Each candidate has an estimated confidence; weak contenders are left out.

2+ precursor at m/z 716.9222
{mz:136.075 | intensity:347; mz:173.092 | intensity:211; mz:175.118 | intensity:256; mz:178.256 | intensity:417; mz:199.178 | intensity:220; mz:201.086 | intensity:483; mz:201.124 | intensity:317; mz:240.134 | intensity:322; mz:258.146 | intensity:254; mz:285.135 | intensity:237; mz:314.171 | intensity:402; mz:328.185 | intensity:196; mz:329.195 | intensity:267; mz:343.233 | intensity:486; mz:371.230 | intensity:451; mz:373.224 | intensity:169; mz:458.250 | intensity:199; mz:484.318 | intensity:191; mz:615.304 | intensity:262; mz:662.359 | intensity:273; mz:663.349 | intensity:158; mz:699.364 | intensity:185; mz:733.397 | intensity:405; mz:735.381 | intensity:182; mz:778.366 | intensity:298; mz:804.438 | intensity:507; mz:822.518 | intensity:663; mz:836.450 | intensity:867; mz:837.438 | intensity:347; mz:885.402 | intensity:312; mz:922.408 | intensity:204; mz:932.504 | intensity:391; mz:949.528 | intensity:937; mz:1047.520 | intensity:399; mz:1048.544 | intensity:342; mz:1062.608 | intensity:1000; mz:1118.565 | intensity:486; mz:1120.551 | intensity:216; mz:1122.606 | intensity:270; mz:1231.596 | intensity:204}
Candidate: LSGIIISTSVLSSR (confidence 90%)
Modified residues: none
Mass error: +0.1 ppm
Explained intensity: 38%
Bond coverage: 6 of 13
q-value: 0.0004
Residues whose order the peaks leave open: L1-S2, S7-S13
Fragment ions:
175.12 y1
201.12 b2
240.13 b3-H2O
258.15 b3
343.23 a4
371.23 b4
484.32 b5
836.45 y8
932.50 y9-NH3
949.53 y9
1062.61 y10

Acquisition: Sample details: organism: Saccharomyces cerevisiae. Proteins were cut into peptides with trypsin. MS/MS fragmentation: HCD.